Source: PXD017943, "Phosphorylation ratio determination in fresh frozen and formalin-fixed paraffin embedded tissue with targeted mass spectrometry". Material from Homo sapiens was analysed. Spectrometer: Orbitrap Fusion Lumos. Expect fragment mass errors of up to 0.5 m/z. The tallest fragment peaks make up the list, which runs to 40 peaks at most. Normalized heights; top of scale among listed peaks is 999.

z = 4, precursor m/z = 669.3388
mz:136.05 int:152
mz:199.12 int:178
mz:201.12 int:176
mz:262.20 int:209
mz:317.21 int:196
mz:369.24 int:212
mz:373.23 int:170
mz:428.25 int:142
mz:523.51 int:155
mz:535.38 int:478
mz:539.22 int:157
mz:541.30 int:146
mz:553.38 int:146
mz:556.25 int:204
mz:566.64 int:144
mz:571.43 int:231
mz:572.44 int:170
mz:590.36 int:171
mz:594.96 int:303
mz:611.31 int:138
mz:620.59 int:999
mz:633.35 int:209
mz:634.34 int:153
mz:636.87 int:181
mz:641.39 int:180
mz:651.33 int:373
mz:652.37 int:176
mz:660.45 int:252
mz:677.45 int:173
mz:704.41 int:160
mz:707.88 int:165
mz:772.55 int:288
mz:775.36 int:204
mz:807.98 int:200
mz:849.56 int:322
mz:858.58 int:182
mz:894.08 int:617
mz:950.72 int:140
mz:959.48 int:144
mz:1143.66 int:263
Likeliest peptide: TRDPTPRPPGLPEEATALAAPS[Phospho]PPR
Confidence: secure, 99%
Precursor error: -0.6 ppm; Explained intensity: 57%; From protein: Scavenger receptor class F member 2 (SCARF2, Q96GP6); Protein positions: 721-745; Observed mass: 2673.326 Da; Order taken from the database: T1-D3, P4-T5, P6-L11, P12-E13, P21-S22, P23-R25
Fragment ions:
317.21	y5++
369.24	y3
373.23	b3
535.38	y5-H3PO4
539.22	b15+++
553.38	b5-H2O
571.43	b5
594.96	b11++
633.35	y5
651.33	b6-NH3
652.37	b6-NH3 isotope
677.45	y7-H3PO4
704.41	y6
707.88	b13++
772.55	b14++
775.36	y7
807.98	b15++
849.56	b16-H2O++
858.58	b16++ or y24+++
894.08	b17++
950.72	b18++
959.48	y9